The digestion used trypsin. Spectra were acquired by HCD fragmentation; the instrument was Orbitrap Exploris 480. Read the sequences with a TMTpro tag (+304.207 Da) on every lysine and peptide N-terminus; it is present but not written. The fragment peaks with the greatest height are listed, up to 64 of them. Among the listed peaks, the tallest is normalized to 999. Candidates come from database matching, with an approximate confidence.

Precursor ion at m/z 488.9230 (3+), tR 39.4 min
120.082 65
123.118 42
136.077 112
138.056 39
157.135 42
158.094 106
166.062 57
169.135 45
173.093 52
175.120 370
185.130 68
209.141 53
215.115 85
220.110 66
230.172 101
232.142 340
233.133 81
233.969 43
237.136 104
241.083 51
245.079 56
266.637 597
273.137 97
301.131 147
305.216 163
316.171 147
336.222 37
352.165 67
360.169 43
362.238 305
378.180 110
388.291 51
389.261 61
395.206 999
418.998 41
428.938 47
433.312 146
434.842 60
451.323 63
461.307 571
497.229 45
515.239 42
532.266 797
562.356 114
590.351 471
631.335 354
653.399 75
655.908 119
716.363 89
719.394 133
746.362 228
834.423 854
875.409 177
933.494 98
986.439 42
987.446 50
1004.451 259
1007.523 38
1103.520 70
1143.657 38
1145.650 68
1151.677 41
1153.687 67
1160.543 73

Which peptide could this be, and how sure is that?
  GVEEDVHYGR 0.99

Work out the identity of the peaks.
y1 = 175.120; y2 = 232.142; y3 = 395.206; y4 = 532.266; y4++ = 266.637; y5 = 631.335; y5++ = 316.171; y6 = 746.362; y7 = 875.409; y8 = 1004.451; y9 = 1103.520; b1 = 362.238; b2 = 461.307; b3 = 590.351; b4 = 719.394; b5 = 834.423; b6 = 933.494; y1-NH3 = 158.094; y2-NH3 = 215.115; y3-NH3 = 378.180; y4-NH3 = 515.239; y8-H2O = 986.439; a2 = 433.312; a3 = 562.356; internal-VH-CO = 209.141; internal-VH = 237.136; internal-ED = 245.079; internal-HY-CO = 273.137; internal-HY = 301.131; internal-DVH = 352.165; Imm-Y = 136.077; whole tag = 305.216; y8-H2O isotope = 987.446

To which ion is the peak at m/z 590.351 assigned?
That's b3 at m/z 590.351, in other words the first 3 residues (GVE), charge 1+.

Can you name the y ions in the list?
y1, y2, y3, y4, y5, y6, y7, y8 and y9.

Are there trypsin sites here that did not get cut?
It has none.